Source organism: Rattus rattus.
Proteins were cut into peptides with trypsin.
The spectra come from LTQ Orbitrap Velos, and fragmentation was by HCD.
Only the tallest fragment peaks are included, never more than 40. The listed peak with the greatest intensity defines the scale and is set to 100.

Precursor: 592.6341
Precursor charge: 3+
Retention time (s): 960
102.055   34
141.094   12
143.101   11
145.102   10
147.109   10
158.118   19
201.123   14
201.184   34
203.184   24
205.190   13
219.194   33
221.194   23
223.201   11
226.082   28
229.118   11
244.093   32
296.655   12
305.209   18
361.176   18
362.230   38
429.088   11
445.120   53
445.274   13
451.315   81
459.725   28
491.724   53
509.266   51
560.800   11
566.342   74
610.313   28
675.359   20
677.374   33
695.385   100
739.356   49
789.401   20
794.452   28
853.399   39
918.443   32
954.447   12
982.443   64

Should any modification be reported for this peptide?
Yes, it is modified: an iTRAQ 8-plex tag on the N-terminus, oxidation on M2 and an iTRAQ 8-plex tag on K10.

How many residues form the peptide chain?
10 amino acid residues.

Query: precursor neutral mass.
Result 1774.880 Da; calc: (m/z − 1.00728) × 3.

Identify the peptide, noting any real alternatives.
[+304.2054]-GM[+15.9949]TENEVEDK[+304.2054] (confident, 99%)

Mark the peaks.
y_1 +K[+304.2054] 451.32, y_2 +D 566.34, y_3 +E 695.39, y_4 +V 794.45, b_1 +[+304.2054]-G 362.23, b_2 +M[+15.9949] 509.27, b_3 +T 610.31, b_4 +E 739.36, b_5 +N 853.40, b_6 +E 982.44, y_3-H2O 677.37, b_2-CH4SO 445.27, b_4-CH4SO 675.36, b_5-CH4SO 789.40, b_6-CH4SO 918.44, a_6 954.45, int EV-CO 201.12, int EN-H2O 226.08, int EV 229.12, int EN 244.09, imm. E 102.06, intact tag 305.21

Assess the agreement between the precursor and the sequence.
Compared with the calculated m/z (592.6362), the error amounts to -3.6 ppm.

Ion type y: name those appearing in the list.
y1, y2, y3 and y4.

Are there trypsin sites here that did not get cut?
Count: 0.